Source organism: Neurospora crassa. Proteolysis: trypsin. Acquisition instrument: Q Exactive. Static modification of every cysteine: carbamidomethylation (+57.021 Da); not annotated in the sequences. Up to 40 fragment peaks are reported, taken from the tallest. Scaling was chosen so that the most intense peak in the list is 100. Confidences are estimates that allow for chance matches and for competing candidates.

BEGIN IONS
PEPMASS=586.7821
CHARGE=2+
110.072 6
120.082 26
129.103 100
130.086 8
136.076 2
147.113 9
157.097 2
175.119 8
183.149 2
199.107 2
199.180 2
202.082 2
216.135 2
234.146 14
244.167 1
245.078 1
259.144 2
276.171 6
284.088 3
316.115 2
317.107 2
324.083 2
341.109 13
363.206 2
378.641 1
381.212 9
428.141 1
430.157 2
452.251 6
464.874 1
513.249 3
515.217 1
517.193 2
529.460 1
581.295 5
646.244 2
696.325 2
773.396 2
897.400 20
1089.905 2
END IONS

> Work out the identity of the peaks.
ion	m/z
y1	147.113
y2	234.146
y3	381.212
y4	452.251
y5	581.295
y6	696.325
y8	897.400
y9++	513.249
b2	276.171
b3	363.206
y1-H2O	129.103
y1-NH3	130.086
y2-H2O	216.135
b2-NH3	259.144
SN internal	202.082
DE internal	245.078
DEA internal	316.115
NDEA internal	430.157
imm(F)	120.082

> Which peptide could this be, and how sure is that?
  FKSNDEAFSK, 99%

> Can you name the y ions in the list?
y1, y2, y3, y4, y5, y6, y8 and y9.

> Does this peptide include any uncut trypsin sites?
1, C-terminal to K2.

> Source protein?
non-chaperonin molecular chaperone ATPase (hsp70-2, Q7RW06), residues 501 to 510.

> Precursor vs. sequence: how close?
The calculated m/z equals 586.7828; accordingly, the error equals -1.1 ppm.